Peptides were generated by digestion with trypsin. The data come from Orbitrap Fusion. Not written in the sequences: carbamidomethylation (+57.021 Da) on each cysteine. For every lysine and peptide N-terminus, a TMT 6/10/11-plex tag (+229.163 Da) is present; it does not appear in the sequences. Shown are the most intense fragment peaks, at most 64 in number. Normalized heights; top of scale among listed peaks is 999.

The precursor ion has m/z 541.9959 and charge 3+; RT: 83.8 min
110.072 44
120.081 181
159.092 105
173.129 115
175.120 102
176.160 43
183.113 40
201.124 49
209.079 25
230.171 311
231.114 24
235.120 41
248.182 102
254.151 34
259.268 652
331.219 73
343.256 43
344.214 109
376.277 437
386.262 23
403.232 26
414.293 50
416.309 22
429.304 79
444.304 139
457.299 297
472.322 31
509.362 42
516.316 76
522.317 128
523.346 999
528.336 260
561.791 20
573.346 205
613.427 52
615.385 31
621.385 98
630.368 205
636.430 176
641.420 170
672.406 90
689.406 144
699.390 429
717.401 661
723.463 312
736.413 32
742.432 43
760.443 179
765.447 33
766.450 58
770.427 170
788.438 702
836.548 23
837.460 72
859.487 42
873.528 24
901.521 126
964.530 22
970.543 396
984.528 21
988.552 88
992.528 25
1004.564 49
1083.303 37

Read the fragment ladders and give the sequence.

Precursor at m/z 541.9959 and 3+, hence neutral mass 1622.966 Da.

With water plus a proton (19.018) as the starting point, the y ladder from the C-terminus reads:
y1 376.277: +357.259 = K(+229.16)
y2 523.346: +147.069 = F
y3 636.430: +113.084 = L/I
y4 723.463: +87.033 = S
y5 836.548: +113.085 = L/I
The last y ion falls 787.43 short of MH+, which corresponds to unidentified residues

b ions in order from the N-terminus, measured from a proton (1.007):
b1 331.219: +330.212 = T with the terminal +229.16
b2 444.304: +113.085 = L/I
b3 573.346: +129.042 = E
b4 630.368: +57.022 = G
b5 717.401: +87.033 = S
b6 788.438: +71.037 = A
b7 901.521: +113.083 = L/I
b8 988.552: +87.031 = S
Mass difference, last b ion to MH+ minus H2O: 617.41 = unidentified residues

The peptide that matches is TLEGSALSIFK, with a calculated mass of 1622.965 Da. Note that the steps do not separate L from I.

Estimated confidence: 0.99
Fragment assignments: 376.277 = y1, 523.346 = y2, 636.430 = y3, 723.463 = y4, 836.548 = y5, 331.219 = b1, 444.304 = b2, 573.346 = b3, 630.368 = b4, 717.401 = b5, 788.438 = b6, 901.521 = b7, 988.552 = b8, 699.390 = b5-H2O, 770.427 = b6-H2O, 970.543 = b8-H2O, 416.309 = a2, 689.406 = a5, 760.443 = a6, 873.528 = a7, 173.129 = int(LS-CO), 183.113 = int(LS-H2O), 201.124 = int(LS), 120.081 = Imm-F, 230.171 = cleaved tag
Another precursor seems to contribute: NLPPNWGVLLDR (3+, m/z 541.64): 175.120 = y1, 403.232 = y3, 457.299 = b2, 516.316 = y4, 615.385 = y5, 672.406 = y6, 765.447 = b5